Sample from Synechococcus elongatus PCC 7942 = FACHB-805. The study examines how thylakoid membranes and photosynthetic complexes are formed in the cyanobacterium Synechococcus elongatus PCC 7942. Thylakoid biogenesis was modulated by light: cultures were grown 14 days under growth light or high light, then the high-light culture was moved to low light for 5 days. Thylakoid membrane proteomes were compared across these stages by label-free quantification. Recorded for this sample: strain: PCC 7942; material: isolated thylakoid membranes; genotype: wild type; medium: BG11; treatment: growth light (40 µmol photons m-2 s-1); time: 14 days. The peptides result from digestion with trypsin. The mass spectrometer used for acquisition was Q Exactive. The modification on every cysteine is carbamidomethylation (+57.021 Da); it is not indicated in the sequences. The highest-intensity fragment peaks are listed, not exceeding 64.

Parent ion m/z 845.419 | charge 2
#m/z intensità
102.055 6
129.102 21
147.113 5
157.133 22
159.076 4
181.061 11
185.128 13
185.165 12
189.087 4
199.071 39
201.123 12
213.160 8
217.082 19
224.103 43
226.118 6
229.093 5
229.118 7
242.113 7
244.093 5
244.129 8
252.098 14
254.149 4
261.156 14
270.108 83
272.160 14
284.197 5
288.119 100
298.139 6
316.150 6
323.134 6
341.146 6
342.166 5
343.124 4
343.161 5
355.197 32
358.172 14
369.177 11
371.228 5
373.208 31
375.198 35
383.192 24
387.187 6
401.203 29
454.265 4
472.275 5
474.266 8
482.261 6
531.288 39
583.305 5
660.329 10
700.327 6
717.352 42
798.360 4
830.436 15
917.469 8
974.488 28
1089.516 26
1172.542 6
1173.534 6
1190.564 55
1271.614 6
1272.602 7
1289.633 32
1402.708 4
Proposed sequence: ESAIVTDGSLGEGVNNK (almost certain)
Modified residues: none
Matched intensity: 83%
Cleavages seen: 15 of 16
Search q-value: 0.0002
Matched peaks: a1 at 102.055 | y1-H2O at 129.102 | y1 at 147.113 | AI-CO internal at 157.133 | SA internal at 159.076 | AI internal at 185.128 | IV-CO internal at 185.165 | a2 at 189.087 | b2-H2O at 199.071 | VT internal at 201.123 | IV internal at 213.160 | b2 at 217.082 | NN internal at 229.093 | GEG internal at 244.093 | y2-NH3 at 244.129 | SAI-H2O internal at 254.149 | y2 at 261.156 | b3-H2O at 270.108 | SAI internal at 272.160 | AIV internal at 284.197 | b3 at 288.119 | VTD-H2O internal at 298.139 | VTD internal at 316.150 | GEGV internal at 343.161 | y3-NH3 at 358.172 | SAIV internal at 371.228 | a4 at 373.208 | y3 at 375.198 | b4-H2O at 383.192 | SLGE internal at 387.187 | b4 at 401.203 | y4 at 474.266 | b5-H2O at 482.261 | y5 at 531.288 | b6-H2O at 583.305 | y6 at 660.329 | y7-NH3 at 700.327 | y7 at 717.352 | y8 at 830.436 | y9 at 917.469 | y10 at 974.488 | y11 at 1089.516 | y12-NH3 at 1173.534 | y12 at 1190.564 | y13-H2O at 1271.614 | y13-NH3 at 1272.602 | y13 at 1289.633 | y14 at 1402.708